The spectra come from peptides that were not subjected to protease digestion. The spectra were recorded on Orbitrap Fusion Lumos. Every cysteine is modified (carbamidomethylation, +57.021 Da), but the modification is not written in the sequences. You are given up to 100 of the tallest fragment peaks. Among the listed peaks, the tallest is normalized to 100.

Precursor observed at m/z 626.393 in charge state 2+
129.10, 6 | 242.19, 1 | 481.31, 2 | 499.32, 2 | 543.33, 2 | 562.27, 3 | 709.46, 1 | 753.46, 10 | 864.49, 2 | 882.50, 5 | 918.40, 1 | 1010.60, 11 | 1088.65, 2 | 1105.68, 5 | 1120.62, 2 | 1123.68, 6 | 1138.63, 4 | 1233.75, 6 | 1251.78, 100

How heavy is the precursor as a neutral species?
Computed: 1250.771 Da. Method: (m/z − 1.00728) × 2.

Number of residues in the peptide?
11 residues in total.

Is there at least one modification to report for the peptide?
No, there is none to report.

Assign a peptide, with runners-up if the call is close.
KLKEPLPNGKK
Estimated probability: 0.99
Alternative assignments: none found

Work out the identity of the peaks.
| m/z | ion |
|---|---|
| 129.10 | y1-H2O |
| 242.19 | b2 |
| 481.31 | b4-H2O |
| 499.32 | b4 |
| 543.33 | y5 |
| 709.46 | b6 |
| 753.46 | y7 |
| 864.49 | y8-H2O |
| 882.50 | y8 |
| 1010.60 | y9 |
| 1088.65 | b10-NH3 |
| 1105.68 | b10 |
| 1123.68 | y10 |
| 1251.78 | prec |